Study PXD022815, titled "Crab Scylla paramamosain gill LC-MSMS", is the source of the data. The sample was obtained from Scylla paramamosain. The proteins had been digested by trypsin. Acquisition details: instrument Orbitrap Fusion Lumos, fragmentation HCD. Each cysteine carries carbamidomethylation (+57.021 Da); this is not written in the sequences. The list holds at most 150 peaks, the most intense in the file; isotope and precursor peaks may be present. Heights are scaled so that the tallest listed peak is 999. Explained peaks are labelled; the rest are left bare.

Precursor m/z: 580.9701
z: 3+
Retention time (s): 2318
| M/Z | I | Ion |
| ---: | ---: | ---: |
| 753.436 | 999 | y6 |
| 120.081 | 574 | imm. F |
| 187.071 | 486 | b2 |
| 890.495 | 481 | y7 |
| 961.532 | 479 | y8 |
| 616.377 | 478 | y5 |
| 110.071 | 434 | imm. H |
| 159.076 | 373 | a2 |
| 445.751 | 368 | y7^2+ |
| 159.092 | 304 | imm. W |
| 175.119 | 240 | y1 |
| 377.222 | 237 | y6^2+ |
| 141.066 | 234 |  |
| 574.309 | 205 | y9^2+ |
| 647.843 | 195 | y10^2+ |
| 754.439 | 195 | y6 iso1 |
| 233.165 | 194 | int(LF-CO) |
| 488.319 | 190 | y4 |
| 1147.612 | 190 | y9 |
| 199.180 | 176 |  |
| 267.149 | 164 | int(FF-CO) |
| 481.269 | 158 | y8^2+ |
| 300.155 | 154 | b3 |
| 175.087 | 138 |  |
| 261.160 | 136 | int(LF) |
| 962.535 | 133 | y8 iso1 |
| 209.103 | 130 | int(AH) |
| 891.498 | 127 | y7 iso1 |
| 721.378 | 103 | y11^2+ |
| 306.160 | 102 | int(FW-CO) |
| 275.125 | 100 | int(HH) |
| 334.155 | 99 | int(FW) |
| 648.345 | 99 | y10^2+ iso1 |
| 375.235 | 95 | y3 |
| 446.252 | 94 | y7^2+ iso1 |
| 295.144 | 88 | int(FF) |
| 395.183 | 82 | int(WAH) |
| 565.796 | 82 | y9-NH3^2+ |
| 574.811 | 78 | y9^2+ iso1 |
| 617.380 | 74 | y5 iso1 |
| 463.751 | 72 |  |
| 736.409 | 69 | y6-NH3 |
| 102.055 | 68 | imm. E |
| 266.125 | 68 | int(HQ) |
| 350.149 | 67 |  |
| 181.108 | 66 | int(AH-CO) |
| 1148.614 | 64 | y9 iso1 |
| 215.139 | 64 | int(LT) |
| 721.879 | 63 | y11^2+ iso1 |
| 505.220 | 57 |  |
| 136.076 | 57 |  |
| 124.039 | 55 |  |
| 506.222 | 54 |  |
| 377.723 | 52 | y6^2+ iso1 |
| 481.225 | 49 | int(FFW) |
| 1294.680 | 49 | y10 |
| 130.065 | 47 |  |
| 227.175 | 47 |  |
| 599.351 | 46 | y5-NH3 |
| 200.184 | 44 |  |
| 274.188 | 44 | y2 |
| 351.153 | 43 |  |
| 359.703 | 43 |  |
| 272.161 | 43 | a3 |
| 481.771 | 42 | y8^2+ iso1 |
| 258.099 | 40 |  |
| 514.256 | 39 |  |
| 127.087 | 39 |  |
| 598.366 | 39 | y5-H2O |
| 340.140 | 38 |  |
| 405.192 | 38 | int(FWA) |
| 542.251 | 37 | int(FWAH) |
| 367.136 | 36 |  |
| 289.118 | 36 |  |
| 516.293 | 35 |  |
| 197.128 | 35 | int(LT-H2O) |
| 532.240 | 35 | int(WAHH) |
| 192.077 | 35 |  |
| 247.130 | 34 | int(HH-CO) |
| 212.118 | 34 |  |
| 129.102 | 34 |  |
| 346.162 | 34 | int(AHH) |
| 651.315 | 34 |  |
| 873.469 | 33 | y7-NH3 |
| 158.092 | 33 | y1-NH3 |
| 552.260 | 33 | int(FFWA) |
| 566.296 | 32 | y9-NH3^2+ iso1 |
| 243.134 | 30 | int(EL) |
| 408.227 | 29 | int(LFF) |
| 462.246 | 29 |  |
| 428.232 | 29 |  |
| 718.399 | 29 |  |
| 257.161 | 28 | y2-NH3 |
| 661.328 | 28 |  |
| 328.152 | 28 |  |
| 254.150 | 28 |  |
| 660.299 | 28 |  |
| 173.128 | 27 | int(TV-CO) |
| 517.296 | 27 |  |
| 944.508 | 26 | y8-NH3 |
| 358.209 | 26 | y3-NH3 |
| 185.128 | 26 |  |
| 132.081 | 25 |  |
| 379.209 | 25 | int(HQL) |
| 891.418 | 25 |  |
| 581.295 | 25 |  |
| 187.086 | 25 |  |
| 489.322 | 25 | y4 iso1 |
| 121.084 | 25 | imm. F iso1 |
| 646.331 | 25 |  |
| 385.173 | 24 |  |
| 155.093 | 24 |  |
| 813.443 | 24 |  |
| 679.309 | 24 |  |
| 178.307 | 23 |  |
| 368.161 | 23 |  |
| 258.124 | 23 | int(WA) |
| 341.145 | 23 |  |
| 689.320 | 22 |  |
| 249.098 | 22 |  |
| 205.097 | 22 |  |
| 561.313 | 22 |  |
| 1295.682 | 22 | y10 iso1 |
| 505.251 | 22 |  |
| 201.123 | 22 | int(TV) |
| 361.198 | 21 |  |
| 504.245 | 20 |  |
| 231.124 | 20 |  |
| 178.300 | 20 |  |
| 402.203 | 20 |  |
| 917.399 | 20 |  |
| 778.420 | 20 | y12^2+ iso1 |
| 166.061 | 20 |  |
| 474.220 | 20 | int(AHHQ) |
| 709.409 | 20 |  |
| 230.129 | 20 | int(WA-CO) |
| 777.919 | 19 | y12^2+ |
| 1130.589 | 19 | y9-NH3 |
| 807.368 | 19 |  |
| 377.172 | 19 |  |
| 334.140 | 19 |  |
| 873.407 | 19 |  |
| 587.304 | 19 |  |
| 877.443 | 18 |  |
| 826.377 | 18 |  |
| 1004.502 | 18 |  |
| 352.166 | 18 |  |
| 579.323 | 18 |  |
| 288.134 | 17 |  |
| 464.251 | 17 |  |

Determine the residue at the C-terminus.
Arginine (R)

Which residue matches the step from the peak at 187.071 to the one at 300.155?
The spacing comes out at 113.084. That corresponds to leucine or isoleucine (L/I), residue mass 113.084.

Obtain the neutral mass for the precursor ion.
1739.888 Da, calculated as (m/z − 1.00728) × 3.

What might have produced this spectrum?
GELFFWAHHQLTVR (confidence 99%)

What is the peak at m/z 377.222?
You are looking at y6^2+ at m/z 377.222, which corresponds to the last 6 residues (HQLTVR), charge 2+.

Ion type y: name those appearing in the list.
y1, y2, y3, y4, y5, y6, y7, y8, y9, y10, y11 and y12.